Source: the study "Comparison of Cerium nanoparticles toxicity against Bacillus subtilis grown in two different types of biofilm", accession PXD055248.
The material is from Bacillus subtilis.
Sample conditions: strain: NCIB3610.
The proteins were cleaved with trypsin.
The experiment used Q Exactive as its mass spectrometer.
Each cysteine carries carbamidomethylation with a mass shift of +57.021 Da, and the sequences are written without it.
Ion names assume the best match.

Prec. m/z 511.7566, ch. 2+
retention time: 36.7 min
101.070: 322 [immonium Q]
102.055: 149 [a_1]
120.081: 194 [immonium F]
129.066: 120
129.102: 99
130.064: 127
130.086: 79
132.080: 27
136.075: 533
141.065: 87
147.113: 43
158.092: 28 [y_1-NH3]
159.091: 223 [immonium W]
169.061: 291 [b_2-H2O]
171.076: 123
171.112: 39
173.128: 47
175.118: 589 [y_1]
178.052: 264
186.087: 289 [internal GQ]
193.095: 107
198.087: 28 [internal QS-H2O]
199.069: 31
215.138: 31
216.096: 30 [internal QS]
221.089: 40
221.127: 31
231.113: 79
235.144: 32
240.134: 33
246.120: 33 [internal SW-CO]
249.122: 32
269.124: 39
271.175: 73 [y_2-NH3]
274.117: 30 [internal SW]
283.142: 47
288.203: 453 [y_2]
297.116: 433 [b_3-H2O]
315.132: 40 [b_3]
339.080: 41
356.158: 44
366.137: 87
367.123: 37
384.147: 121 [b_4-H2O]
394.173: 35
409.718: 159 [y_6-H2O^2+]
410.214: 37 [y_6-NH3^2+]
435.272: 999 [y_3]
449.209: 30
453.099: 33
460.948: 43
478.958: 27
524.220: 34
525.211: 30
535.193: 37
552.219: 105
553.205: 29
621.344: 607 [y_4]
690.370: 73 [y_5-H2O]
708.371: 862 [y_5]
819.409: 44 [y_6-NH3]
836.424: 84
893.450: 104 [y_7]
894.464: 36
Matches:
- EGQSWFLR, near certain
Mods: none; Bonds covered: 6 of 7; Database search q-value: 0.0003; Taxon: Bacillus subtilis; Precursor neutral mass: 1021.499 Da; Order not shown by the fragments: G2-Q3